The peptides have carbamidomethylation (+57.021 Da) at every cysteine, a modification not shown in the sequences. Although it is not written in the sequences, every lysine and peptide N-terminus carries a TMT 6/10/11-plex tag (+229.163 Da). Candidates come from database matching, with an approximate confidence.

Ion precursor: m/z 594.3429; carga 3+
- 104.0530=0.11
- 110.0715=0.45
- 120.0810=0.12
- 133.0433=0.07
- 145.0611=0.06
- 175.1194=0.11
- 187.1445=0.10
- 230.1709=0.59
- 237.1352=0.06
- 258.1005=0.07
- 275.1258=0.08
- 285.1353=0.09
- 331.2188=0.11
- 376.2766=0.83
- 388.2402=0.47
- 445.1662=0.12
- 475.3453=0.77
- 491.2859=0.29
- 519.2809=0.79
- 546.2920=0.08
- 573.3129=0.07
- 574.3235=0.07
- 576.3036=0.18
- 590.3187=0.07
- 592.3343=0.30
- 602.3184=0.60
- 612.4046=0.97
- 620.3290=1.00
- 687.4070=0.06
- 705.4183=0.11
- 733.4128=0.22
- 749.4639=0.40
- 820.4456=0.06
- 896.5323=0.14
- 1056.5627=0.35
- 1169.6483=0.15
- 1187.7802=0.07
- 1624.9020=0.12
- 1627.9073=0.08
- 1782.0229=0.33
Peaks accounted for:
intact tag 230.1709
imm. F 120.0810
y1 175.1194
imm. M 104.0530
b3 590.3187
Proposed sequence: MQTFSPAGSKLR
Confidence: 60%
Precursor neutral mass: 1780.007 Da

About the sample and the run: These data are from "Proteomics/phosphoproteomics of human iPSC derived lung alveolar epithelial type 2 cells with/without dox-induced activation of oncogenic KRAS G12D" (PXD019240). Species of origin: Homo sapiens. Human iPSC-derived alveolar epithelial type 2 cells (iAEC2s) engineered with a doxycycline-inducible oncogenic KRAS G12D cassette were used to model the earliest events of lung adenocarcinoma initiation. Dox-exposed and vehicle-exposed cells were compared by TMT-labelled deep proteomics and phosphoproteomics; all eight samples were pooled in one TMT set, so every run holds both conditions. Experimental condition: strain: iPSC line with NKX2-1 GFP and SFTPC tdTomato reporters; material: iPSC-derived alveolar epithelial type 2 cells; genotype: doxycycline-inducible KRAS G12D in AAVS1; extract: whole proteome; tmt mix: doxycycline vs vehicle. The sample was digested using trypsin. What were the spectra measured on? Q Exactive HF-X. The software merged each recognised isotope cluster into one peak at charge 1.